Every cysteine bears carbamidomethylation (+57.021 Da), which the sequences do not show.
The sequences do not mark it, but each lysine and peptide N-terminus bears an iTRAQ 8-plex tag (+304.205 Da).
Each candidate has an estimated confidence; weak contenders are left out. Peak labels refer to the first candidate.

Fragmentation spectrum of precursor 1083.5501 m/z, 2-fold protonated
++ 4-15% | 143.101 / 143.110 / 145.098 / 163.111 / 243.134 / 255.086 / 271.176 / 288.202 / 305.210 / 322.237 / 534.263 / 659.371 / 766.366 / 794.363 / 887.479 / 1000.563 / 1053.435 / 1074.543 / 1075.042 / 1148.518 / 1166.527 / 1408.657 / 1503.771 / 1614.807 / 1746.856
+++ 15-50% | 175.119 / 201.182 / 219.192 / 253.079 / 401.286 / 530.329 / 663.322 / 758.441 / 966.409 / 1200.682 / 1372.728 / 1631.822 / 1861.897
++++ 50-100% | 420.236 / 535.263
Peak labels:
  175.12 y1 +R
  288.20 y2 +I
  401.29 y3 +L
  530.33 y4 +E
  659.37 y5 +E
  758.44 y6 +V
  887.48 y7 +E
  1000.56 y8 +L
  1200.68 y10 +SI
  1372.73 y12 +GD
  1503.77 y13 +M
  1631.82 y14 +Q
  1746.86 y15 +D
  420.24 b1 +D
  535.26 b2 +D
  663.32 b3 +Q
  794.36 b4 +M
  966.41 b6 +GD
  1053.44 b7 +S
  1166.53 b8 +I
  1408.66 b10 +LE
  271.18 y2-NH3
  1614.81 y14-NH3
  1148.52 b8-H2O
  766.37 a4
  1074.54 parent-H2O^2
  1075.04 parent-NH3^2
  243.13 int(LE)
  305.21 tag ion
Candidates, best first:
* DDQMGDSILEVEELIR, 99%
Modified residues: only the fixed ones; Molecular formula: C84[13C]7H152N23[15N]O34S; Calculated monoisotopic mass: 2165.0829 Da; Error: +1.3 ppm; Matched intensity: 77%; Backbone bonds with an ion: 14 of 15; From protein: Putative spectrin beta chain, non-erythrocytic 2 isoform X1 (C7M84_022168, A0A423U7J3); Position in protein: 3393-3408; Precursor neutral mass: 2165.086 Da

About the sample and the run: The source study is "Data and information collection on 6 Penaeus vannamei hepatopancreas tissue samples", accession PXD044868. Species: Penaeus vannamei. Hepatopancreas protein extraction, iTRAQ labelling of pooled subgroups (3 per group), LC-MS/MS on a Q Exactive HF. Experimental condition: material: hepatopancreas; treatment: white spot syndrome virus infection; time: 12 h post infection. The sample was digested using trypsin. Source instrument: Q Exactive HF.